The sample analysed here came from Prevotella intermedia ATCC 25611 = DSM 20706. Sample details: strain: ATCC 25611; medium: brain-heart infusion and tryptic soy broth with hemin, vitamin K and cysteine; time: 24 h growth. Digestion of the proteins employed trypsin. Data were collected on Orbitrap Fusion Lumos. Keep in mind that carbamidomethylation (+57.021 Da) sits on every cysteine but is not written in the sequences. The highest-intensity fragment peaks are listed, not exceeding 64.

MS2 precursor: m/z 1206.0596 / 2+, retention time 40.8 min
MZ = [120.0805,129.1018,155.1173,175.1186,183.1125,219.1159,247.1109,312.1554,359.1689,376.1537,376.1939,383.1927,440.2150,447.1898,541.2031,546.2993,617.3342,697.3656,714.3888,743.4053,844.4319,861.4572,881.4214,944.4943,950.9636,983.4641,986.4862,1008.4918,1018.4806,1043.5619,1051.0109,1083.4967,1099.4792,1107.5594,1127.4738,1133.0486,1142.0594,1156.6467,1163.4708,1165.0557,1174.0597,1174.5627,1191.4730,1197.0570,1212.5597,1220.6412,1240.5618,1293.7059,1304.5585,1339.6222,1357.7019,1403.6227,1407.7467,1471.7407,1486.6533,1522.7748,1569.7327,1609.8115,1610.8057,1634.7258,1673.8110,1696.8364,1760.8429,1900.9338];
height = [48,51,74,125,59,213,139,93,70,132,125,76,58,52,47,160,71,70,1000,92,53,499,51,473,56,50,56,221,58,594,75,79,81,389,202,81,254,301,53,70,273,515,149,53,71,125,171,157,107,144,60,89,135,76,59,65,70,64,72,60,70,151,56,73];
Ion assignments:
175.1186	y1 +R
376.1939	y3 +NS
546.2993	y5 +GL
617.3342	y6 +A
714.3888	y7 +P
861.4572	y8 +F
1008.4918	y9 +M[Oxidation]
1107.5594	y10 +V
1220.6412	y11 +I
1357.7019	y12 +H
1471.7407	y13 +N
1673.8110	y15 +SD
1760.8429	y16 +S
247.1109	b2 +M[Oxidation]V
376.1537	b3 +E
447.1898	b4 +A
1191.4730	b11
1304.5585	b12 +I
1403.6227	b13 +V
359.1689	y3-NH3
697.3656	y7-NH3
844.4319	y8-NH3
944.4943	y9-CH4SO
1043.5619	y10-CH4SO
1156.6467	y11-CH4SO
1293.7059	y12-CH4SO
1407.7467	y13-CH4SO
1522.7748	y14-CH4SO
1569.7327	y14-NH3
1609.8115	y15-CH4SO
1696.8364	y16-CH4SO
1900.9338	y18-CH4SO
183.1125	b2-CH4SO
312.1554	b3-CH4SO
383.1927	b4-CH4SO
440.2150	b5-CH4SO
1127.4738	b11-CH4SO
1240.5618	b12-CH4SO
1339.6222	b13-CH4SO
1486.6533	b14-CH4SO
219.1159	a2
1163.4708	a11
1174.0597	precursor-CH4SO²⁺
1197.0570	precursor-H2O²⁺
120.0805	imm. F
1174.5627	precursor-CH4SO²⁺ isotope
1610.8057	y15-CH4SO isotope
Putative peptide: M[Oxidation]VEAGFSSDNHIVM[Oxidation]FPAGLNSR
Probability correct: 99%
Chemical formula: C103H159N29O34S2
Mass error: +0.0 ppm
Stretches of unproven order: M1-V2, G5-F6, S8-D9, G18-L19, N20-S21